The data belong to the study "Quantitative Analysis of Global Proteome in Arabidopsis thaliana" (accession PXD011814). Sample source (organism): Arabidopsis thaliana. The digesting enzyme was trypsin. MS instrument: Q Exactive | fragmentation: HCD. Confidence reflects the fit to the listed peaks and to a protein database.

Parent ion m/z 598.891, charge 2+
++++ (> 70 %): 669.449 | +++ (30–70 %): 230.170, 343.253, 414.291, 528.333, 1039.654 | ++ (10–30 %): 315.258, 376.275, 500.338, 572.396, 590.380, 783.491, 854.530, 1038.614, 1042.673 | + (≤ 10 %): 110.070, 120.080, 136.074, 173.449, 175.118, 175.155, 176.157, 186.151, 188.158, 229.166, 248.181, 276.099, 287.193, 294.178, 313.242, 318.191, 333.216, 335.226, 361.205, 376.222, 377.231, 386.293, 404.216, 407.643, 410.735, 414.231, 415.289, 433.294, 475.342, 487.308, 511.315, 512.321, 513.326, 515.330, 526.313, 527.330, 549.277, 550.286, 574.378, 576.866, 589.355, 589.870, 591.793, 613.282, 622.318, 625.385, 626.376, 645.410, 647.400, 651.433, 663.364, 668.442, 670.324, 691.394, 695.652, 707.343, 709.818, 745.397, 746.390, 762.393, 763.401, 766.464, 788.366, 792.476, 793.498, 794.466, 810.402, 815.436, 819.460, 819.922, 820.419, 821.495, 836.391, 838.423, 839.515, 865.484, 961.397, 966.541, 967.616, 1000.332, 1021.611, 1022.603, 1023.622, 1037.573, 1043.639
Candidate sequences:
* [TMT6plex]-LANPPVK[TMT6plex] (very high)
Modifications: a TMT 6/10/11-plex tag on the N-terminus and a TMT 6/10/11-plex tag on K7
Molecular formula: C50[13C]8H99N11[15N]2O13
Calculated monoisotopic mass: 1195.7694 Da
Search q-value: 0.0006
What each peak is:
230.170	cleaved tag
294.178	int(PPV)
315.258	a1
335.226	y4++
343.253	b1
376.275	y1
386.293	a2
414.291	b2
475.342	y2
500.338	a3
528.333	b3
572.396	y3
590.380	precursor-NH3++
625.385	b4
651.433	y4-H2O
669.449	y4
766.464	y5-NH3
783.491	y5
854.530	y6